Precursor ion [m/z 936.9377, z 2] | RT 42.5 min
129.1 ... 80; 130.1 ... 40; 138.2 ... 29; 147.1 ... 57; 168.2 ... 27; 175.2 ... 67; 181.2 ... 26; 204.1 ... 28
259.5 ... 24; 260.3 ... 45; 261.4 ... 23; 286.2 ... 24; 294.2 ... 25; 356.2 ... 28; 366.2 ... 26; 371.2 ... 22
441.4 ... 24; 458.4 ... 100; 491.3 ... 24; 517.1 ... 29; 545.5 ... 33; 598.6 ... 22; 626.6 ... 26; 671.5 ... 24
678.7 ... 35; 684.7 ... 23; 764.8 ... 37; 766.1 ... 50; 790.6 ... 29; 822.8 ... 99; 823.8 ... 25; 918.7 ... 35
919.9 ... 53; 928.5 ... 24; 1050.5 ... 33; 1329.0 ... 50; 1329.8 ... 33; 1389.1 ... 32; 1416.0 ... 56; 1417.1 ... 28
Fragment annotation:
y1+ +K	147.1
y2+ +L	260.3
y4+ +PT	458.4
y5+ +S	545.5
y14++	822.8
b7+	790.6
b9+ +PY	1050.5
y1-H2O+	129.1
y4-NH3+	441.4
b4-H2O+	356.2
Top hit: NDGSMERPYFMSPTLK (almost certain)
Modifications: none
Chemical formula: C81H125N21O26S2
Bond coverage: 7 of 15
Source protein: Choline transporter-like protein 2 (SLC44A2, F1S584)
Species: Sus scrofa
Precursor neutral mass: 1871.861 Da
Stretches of unproven order: N1-D2, G3-R7, P8-Y9, F10-M11, P13-T14

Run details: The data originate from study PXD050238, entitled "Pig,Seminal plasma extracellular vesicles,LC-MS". Taxon: Sus scrofa domesticus. Conditions of this sample: strain: Yorkshire; material: seminal plasma extracellular vesicles; extract: ultracentrifugation-isolated vesicles, urea lysis, FASP trypsin digest. Peptides were produced with trypsin as the protease. The instrument in this experiment was Orbitrap Fusion; ions were fragmented by HCD. Fragments were measured at unit resolution, so match them within 0.5 m/z.